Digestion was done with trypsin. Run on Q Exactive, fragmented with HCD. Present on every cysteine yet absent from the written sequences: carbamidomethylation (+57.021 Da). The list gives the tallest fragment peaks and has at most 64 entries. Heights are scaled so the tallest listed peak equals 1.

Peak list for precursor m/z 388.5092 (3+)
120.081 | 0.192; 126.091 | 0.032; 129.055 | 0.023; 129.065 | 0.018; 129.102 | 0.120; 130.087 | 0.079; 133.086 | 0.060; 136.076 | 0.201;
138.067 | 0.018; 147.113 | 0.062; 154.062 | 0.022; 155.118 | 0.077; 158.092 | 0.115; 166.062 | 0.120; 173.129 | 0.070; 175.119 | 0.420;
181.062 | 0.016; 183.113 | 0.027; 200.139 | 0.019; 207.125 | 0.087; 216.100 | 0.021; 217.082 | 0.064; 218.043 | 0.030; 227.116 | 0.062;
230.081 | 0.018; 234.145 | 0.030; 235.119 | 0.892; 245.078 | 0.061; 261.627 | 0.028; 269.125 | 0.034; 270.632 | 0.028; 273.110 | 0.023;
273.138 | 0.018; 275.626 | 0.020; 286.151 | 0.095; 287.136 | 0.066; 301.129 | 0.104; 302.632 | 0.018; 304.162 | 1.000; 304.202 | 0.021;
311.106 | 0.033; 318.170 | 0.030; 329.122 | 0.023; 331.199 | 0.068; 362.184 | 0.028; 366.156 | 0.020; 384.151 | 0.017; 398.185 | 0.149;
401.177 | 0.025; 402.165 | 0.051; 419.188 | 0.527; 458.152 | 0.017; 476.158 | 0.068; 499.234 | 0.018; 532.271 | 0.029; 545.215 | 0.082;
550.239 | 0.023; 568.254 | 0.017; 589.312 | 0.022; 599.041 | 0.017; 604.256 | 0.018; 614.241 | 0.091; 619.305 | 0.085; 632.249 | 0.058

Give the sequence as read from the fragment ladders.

The precursor ion at m/z 388.5092 carries charge 3+, so its neutral mass is 1162.506 Da.

y ladder as read from the C-terminus, with water plus a proton (19.018) as the base:
y1 175.119: +156.101 = R
y2 304.162: +129.043 = E
y3 419.188: +115.026 = D
y4 532.271: +113.083 = L/I
y5 619.305: +87.034 = S
Taking the last y ion from MH+ leaves 544.21 = a gap, not read here

b series | from N-terminus | start H+ (1.007):
b2 235.119: +234.112 = a gap (could be A + Y, or F + S, or H + P, in either order)
b3 398.185: +163.066 = Y
b4 545.215: +147.030 = M(+15.99)
b5 632.249: +87.034 = S

Combined: [234.112 Da]YM[+15.9949]SLDER. These steps give only the mass of each gap. I and L are not distinguished.

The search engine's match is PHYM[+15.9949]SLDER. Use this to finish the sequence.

PH weighs 234.112, for the gap of 234.112.
Peptide mass: 1162.508 Da (calculated).

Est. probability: 99%
Ions assigned:
136.076 Imm-Y
158.092 y1-NH3
175.119 y1
207.125 a2
217.082 DE-CO internal
235.119 b2
245.078 DE internal
273.110 b4^2+
286.151 y2-H2O
287.136 y2-NH3
301.129 HY internal
304.162 y2
311.106 YM[+15.9949] internal
398.185 b3
401.177 y3-H2O
402.165 y3-NH3
419.188 y3
532.271 y4
545.215 b4
568.254 b5-CH4SO
604.256 a5
614.241 b5-H2O
619.305 y5
632.249 b5